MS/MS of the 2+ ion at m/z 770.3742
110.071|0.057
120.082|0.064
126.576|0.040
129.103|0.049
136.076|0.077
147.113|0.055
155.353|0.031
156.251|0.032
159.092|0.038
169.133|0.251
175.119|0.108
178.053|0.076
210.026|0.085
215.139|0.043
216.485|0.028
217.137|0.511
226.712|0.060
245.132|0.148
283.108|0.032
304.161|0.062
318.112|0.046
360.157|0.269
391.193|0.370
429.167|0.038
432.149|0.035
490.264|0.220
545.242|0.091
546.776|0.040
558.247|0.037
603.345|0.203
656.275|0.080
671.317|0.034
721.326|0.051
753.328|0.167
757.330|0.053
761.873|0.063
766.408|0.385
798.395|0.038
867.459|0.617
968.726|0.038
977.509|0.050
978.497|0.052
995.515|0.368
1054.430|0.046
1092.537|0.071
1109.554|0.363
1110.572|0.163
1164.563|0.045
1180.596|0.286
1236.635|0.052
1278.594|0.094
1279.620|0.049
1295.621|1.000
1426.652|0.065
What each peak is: y1 (175.119), y2 (304.161), y3 (391.193), y4 (490.264), y5 (603.345), y6 (766.408), y7 (867.459), y8 (995.515), y9 (1109.554), y10 (1180.596), y11 (1295.621), y12 (1426.652), b2 (245.132), b3 (360.157), b5 (545.242), y8-18 (977.509), y8-17 (978.497), y9-17 (1092.537), y11-17 (1278.594), b6-17 (656.275), a2 (217.137), internal MDA (318.112), imm(Y) (136.076)
Putative IDs:
1) IMDANQTYLVSER, secure
PTMs: none
Error: -3.9 ppm
Intensity explained: 75%
Protein match: FAS-associated factor 2 (FAF2, Q96CS3)
Protein positions: 265-277
Measured neutral mass: 1538.734 Da
Cleavage: one end was not made by the enzyme
Residues whose order the peaks leave open: none

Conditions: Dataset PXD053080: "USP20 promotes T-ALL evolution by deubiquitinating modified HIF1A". Sample organism: Homo sapiens. Conditions of this sample: material: cell lysate immunoprecipitate; genotype: USP20-Flag overexpression; treatment: anti-Flag (USP20-Flag) pull-down. Proteolytic enzyme: trypsin. Instrument used: Orbitrap Exploris 480. Processing: isotope clusters collapsed and converted to charge 1; other peaks left as measured.